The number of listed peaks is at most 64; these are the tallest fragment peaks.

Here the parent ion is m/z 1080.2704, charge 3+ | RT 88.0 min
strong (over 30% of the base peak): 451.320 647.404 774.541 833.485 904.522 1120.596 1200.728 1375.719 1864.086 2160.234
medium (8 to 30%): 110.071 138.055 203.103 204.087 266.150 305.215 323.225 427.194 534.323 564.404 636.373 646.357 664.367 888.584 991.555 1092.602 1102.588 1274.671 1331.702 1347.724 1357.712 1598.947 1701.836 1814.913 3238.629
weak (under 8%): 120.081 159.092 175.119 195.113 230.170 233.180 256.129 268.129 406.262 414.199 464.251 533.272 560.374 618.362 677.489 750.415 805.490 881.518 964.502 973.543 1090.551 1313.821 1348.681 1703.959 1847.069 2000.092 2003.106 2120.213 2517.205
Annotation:
451.320 y_1+
564.404 y_2+
677.489 y_3+
774.541 y_4+
888.584 y_5+
1200.728 y_8+
1313.821 y_9+
1598.947 y_12+
1864.086 y_15+
406.262 b_1+
534.323 b_2+
647.404 b_3+
833.485 b_4+
904.522 b_5+
991.555 b_6+
1120.596 b_7+
1274.671 b_9+
1375.719 b_10+
1847.069 y_15-NH3+
973.543 b_6-H2O+
1102.588 b_7-H2O+
1357.712 b_10-H2O+
805.490 a_4+
1092.602 a_7+
1347.724 a_10+
195.113 PP internal
256.129 PGT internal
266.150 PPA internal
427.194 PSQN internal
464.251 PPAPT internal
159.092 imm W
305.215 whole tag
Candidates, best first:
  (tmtpro)-TQLWASEPGTPPAPTSLPSQNPILK(tmtpro) [99%]
Modified residues: a TMTpro tag on the N-terminus and a TMTpro tag on K25; Chemical formula: C135[13C]14H238N32[15N]4O43; Theoretical neutral mass: 3237.7895 Da; Precursor mass error: -0.0 ppm; Intensity explained: 71%; Bond coverage: 17 of 24; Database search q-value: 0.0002; Protein: Arsenite-resistance protein 2 (Srrt, A0A8I6AM26)

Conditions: organism=Rattus norvegicus. The sample: material: hippocampus; time: aged (70 weeks old at start); tmt mix: ethanol gavage and water gavage rats; fraction: 10. Enzyme used for proteolysis: trypsin. MS/MS acquired on Q Exactive HF.